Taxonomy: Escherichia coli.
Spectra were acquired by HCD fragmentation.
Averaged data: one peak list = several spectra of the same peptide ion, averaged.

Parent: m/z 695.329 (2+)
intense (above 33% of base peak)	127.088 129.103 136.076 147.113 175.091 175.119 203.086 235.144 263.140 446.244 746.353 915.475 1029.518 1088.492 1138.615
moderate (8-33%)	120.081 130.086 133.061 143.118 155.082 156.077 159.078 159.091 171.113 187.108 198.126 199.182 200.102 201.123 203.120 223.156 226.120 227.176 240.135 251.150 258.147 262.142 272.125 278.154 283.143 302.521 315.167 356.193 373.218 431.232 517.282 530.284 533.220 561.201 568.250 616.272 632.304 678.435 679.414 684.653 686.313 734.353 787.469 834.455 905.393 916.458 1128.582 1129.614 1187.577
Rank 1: AMVGDGINDAPAMK (confident)
Chemical formula: C57H96N16O20S2; Theoretical neutral mass: 1388.6428 Da; Explained intensity: 34%; Source protein: Zinc/cadmium/lead-transporting P-type ATPase (zntA, P37617); Species: Escherichia coli; Residues the ladder does not order: A1-M2, V3-D5, G6-I7, P11-A12
What each peak is:
147.113 → y1
278.154 → y2
446.244 → y4
517.282 → y5
632.304 → y6
746.353 → y7
916.458 → y9
1187.577 → y12
203.086 → b2
129.103 → y1-18
130.086 → y1-17
175.091 → a2
240.135 → internal APA
272.125 → internal VGD